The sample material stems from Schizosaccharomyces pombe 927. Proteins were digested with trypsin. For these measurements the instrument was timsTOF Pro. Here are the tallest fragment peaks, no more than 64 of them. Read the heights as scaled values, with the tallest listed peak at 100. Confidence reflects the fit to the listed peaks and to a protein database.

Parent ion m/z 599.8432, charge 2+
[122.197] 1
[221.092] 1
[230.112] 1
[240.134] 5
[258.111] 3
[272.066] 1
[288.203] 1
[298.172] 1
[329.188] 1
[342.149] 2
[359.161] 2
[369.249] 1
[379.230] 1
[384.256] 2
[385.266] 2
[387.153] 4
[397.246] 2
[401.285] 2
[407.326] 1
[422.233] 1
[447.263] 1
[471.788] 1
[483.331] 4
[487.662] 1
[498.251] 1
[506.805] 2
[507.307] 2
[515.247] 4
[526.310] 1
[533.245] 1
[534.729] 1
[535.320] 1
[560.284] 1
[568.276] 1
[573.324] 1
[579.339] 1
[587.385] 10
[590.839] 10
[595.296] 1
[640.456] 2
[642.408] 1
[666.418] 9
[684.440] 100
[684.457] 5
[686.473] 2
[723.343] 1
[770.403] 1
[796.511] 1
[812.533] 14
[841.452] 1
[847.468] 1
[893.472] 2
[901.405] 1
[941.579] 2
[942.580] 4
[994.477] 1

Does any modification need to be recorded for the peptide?
Modifications to report: none.

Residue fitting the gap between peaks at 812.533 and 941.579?
Gap 129.046: glutamate (E), residue mass 129.043.

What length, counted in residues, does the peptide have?
Residues: 11.

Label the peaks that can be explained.
288.203 → y2
401.285 → y3
587.385 → y5
684.440 → y6
812.533 → y7
941.579 → y8
506.805 → y9^2+
535.320 → y10^2+
258.111 → b3
387.153 → b4
515.247 → b5
384.256 → y3-NH3
483.331 → y4-NH3
526.310 → y10-H2O^2+
893.472 → b9-H2O
230.112 → a3
590.839 → precursor-H2O^2+
397.246 → internal PSVL

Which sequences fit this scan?
EGAEKPSVLIR
Confidence: firm
Runners-up: none close

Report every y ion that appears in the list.
y2, y3, y5, y6, y7, y8, y9 and y10.

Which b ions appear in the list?
b3, b4 and b5.